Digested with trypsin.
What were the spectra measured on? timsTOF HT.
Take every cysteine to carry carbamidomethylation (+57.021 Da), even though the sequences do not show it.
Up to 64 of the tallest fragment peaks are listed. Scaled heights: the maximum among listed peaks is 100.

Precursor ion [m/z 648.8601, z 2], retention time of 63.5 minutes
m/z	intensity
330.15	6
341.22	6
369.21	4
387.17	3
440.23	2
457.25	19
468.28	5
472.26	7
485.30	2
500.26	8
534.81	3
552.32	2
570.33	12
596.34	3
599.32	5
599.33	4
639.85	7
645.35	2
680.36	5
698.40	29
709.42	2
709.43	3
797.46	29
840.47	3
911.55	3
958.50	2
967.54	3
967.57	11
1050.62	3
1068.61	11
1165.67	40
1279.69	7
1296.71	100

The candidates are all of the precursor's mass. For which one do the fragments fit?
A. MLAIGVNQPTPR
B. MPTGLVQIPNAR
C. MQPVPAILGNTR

Selected: B, MPTGLVQIPNAR. Count of matched b and y ions: 1 for A, 13 for B and 1 for C.

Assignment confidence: very high
Matched peaks:
b3 330.15
internal LVQ 341.22
internal PTGL 369.21
b4 387.17
y4-NH3 440.23
y4 457.25
internal PTGLV 468.28
a5 472.26
b5 500.26
y10++ 534.81
y5 570.33
internal PTGLVQ 596.34
b6 599.32
precursor-H2O++ 639.85
y6 698.40
y7 797.46
b8 840.47
y9 967.57
y10-H2O 1050.62
y10 1068.61
y11 1165.67
precursor 1296.71